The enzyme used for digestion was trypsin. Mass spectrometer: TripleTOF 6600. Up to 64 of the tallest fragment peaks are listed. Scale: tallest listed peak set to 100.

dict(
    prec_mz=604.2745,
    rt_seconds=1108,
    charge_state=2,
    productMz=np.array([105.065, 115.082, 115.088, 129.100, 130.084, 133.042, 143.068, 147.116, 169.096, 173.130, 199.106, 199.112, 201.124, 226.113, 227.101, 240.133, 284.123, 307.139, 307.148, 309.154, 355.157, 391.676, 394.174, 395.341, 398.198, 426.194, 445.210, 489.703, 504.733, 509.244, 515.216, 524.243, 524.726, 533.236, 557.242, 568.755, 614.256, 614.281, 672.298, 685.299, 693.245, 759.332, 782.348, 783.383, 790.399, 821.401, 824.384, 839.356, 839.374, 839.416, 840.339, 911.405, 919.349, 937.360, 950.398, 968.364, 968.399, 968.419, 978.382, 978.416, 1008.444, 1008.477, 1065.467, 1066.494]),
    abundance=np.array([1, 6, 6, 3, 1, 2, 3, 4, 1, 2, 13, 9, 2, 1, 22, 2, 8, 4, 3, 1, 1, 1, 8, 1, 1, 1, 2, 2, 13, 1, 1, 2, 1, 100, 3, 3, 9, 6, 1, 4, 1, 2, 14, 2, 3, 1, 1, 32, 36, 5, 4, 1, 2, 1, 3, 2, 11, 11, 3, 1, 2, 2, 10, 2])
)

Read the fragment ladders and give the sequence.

Precursor m/z = 604.2745, charge = 2+, neutral mass = 1206.534 Da.

The y ions, taken from the C-terminus, build up from water plus a proton (19.018):
y1 147.116: +128.098 = K
y2 307.139: +160.023 = C(+57.02)
y3 394.174: +87.035 = S
y4 557.242: +163.068 = Y
y5 614.256: +57.014 = G
y6 685.299: +71.043 = A
y7 782.348: +97.049 = P
y8 839.374: +57.026 = G
y9 968.419: +129.045 = E
y10 1065.467: +97.048 = P
Subtract the last y ion from the whole peptide (MH+): 142.07 = perhaps A + A

Reading from the N-terminal end, the b series starts at a proton (1.007):
b? 240.133: +239.126 = a stretch that the mass alone does not identify
b? 426.194: +186.061 = a gap that may be W, or A + D, or E + G (this step gives no order)

So far the sequence reads <gap 142.07>PEGPAGYSC(+57.02)K, with masses in place of the unread parts.

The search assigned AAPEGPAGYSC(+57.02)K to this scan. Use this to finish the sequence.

- AA: calculated 142.074, observed 142.07
Its calculated mass is 1206.534 Da, and the precursor gives 1206.534.

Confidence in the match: almost certain
Explained peaks: 147.12 -> y(1), 307.14 -> y(2), 394.17 -> y(3), 557.24 -> y(4), 614.26 -> y(5), 685.30 -> y(6), 782.35 -> y(7), 391.68 -> y(7)++, 839.37 -> y(8), 968.42 -> y(9), 1065.47 -> y(10), 533.24 -> y(10)++, 568.76 -> y(11)++, 240.13 -> b(3), 426.19 -> b(5), 129.10 -> y(1)-H2O, 130.08 -> y(1)-NH3, 950.40 -> y(9)-H2O, 524.24 -> y(10)-H2O++, 524.73 -> y(10)-NH3++, 115.09 -> a(2), 398.20 -> a(5), 169.10 -> internal AP, 199.11 -> internal PE-CO, 227.10 -> internal PE, 284.12 -> internal PEG, 355.16 -> internal APEG, 133.04 -> imm(C(cam))